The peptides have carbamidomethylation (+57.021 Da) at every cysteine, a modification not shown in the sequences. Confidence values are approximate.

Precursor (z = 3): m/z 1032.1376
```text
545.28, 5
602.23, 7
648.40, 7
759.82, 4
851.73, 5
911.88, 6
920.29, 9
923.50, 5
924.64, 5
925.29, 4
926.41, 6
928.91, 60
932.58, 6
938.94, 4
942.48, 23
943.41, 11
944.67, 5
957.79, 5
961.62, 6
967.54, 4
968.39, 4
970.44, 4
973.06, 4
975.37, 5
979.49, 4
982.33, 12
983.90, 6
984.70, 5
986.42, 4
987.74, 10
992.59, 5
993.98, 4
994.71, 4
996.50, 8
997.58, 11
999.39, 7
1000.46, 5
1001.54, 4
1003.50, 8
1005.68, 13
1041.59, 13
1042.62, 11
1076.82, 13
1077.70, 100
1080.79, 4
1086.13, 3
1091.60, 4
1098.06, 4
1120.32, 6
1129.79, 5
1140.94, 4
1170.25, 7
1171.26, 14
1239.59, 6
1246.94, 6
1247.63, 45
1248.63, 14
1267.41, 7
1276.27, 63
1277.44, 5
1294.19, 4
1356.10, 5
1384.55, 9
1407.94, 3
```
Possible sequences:
- DPDGCGPGWVPTPGGCLGFFSRELSWSR | 0.90
PTMs: only the fixed ones
Molecular formula: C137H196N38O41S2
Calculated monoisotopic mass: 3093.3862 Da
Precursor mass error: +1.6 ppm
Explained intensity: 26%
Cleavages seen: 9 of 27
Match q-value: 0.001
Peaks accounted for:
545.28,b5
602.23,b6
648.40,y5
851.73,y14^2+
928.91,y16^2+
942.48,b9
943.41,b9 iso1
1003.50,y8-NH3
1041.59,b10
1042.62,b10 iso1
1170.25,y20^2+
1239.59,b12
1384.55,y25^2+

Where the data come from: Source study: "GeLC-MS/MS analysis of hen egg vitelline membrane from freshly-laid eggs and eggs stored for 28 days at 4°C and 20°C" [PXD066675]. Origin (species): Gallus gallus. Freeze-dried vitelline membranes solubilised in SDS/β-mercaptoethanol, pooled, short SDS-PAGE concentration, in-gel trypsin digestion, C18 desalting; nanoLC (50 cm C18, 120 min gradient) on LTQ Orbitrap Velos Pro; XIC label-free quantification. Conditions of this sample: strain: Lohmann Tradition laying hens; material: egg vitelline membrane; time: 28 days storage; treatment: storage at 20 °C. The enzyme used for digestion was trypsin. Instrument for these spectra: LTQ Orbitrap Velos. MS2 resolution: low (0.5 m/z tolerance).